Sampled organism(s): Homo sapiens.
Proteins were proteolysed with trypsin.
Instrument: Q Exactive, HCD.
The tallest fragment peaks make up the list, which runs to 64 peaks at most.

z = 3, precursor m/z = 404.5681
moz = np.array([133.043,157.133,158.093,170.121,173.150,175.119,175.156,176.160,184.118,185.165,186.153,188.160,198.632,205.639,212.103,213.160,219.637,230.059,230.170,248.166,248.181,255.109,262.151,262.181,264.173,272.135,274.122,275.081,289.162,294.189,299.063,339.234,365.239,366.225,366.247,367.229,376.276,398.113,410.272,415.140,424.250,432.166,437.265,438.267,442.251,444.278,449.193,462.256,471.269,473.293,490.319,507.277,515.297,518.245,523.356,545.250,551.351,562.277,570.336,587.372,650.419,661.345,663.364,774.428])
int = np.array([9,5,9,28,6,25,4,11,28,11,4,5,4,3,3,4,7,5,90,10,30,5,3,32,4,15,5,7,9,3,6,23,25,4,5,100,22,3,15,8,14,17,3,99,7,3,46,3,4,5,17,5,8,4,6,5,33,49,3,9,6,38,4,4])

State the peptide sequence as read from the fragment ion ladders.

Precursor at m/z 404.5681 and 3+, hence neutral mass 1210.682 Da.

We read the y series from the C-terminus, starting from water plus a proton (19.018):
y1 175.119: +156.101 = R
y2 289.162: +114.043 = N
y3 449.193: +160.031 = C(+57.02)
y4 562.277: +113.084 = L/I
y5 661.345: +99.068 = V
y6 774.428: +113.083 = L/I
MH+ - last y ion: 437.26 = perhaps A + H, after taking off the terminal +229.16 (order unknown)

b series, read from the N-terminus, starting from a proton (1.007):
b1 367.229: +366.222 = H with the terminal +229.16
b2 438.267: +71.038 = A
b3 551.351: +113.084 = L/I
b4 650.419: +99.068 = V

The match is [TMT6plex]-HAIVIC[Carbamidomethyl]NR (calculated mass 1210.681 Da). The masses do not tell L from I, so that choice is not read from the ladders.

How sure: secure
Fragment matches: immonium C(cam) = 133.043 | y1-NH3 = 158.093 | y1 = 175.119 | b1++ = 184.118 | internal IV-CO = 185.165 | internal IV = 213.160 | b2++ = 219.637 | intact tag = 230.170 | y2-NH3 = 272.135 | internal IC[Carbamidomethyl] = 274.122 | internal C[Carbamidomethyl]N = 275.081 | y2 = 289.162 | a1 = 339.234 | b1 = 367.229 | a2 = 410.272 | y3-NH3 = 432.166 | b2 = 438.267 | y3 = 449.193 | a3 = 523.356 | y4-NH3 = 545.250 | b3 = 551.351 | y4 = 562.277 | b4 = 650.419 | y5 = 661.345 | y6 = 774.428